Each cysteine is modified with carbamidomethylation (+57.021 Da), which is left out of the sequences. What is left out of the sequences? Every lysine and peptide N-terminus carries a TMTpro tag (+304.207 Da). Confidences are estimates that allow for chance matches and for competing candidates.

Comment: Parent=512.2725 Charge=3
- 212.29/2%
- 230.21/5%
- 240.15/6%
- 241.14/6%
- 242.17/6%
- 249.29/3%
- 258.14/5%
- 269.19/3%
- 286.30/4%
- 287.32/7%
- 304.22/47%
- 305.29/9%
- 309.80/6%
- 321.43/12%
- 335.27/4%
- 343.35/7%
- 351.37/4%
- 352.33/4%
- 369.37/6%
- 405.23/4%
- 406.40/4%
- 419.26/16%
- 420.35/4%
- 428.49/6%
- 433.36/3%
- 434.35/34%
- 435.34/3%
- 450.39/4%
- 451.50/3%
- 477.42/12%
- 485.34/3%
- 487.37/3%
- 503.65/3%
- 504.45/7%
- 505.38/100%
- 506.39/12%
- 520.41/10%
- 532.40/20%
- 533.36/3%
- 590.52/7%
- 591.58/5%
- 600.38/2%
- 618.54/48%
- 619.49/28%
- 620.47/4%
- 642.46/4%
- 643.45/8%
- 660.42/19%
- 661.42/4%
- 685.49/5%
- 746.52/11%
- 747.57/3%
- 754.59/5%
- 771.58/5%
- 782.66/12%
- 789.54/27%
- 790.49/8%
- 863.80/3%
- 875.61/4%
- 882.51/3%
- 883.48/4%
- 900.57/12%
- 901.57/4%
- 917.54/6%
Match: EALQEQLDER - 0.99
Precursor mass error: -0.2 ppm; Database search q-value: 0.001; Neutral mass: 1533.796 Da; Residues the ladder does not order: E9-R10
Explained peaks: y2 (304.22), a1 (406.40), y3 (419.26), y3 13C (420.35), b1 (434.35), b1 13C (435.34), a2 (477.42), b2-H2O (487.37), b2 (505.38), b2 13C (506.39), y4 (532.40), y4 13C (533.36), a3 (590.52), b3 (618.54), y5 (660.42), y5 13C (661.42), b4 (746.52), b4 13C (747.57), y6 (789.54), y6 13C (790.49), b5 (875.61), y7 (917.54)

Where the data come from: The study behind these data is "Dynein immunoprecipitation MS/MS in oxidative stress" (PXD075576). Source species: Homo sapiens. The study examines how oxidative stress triggers dynein-driven perinuclear clustering of organelles and whether this changes dynein's protein interactions. Dynein was immunoprecipitated from human cells under oxidative stress and control conditions, and co-precipitated proteins were quantified by TMT multiplexing. Protease for the digest: trypsin. For these measurements the instrument was Orbitrap Eclipse and fragmentation was done by HCD. Fragments were measured at unit resolution, so match them within 0.5 m/z.